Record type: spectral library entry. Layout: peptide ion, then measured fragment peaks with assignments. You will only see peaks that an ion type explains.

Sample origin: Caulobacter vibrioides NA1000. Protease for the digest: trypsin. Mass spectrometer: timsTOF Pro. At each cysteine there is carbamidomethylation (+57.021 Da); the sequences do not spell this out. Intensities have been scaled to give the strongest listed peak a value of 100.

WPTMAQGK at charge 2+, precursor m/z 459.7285
315.167	33	y3-NH3+
366.690	52	y7++
403.228	60	y4+
451.216	32	p-NH3++
534.277	25	y5+
617.299	32	y6-H2O+
635.322	100	y6+
732.370	97	y7+
Match confidence: 98%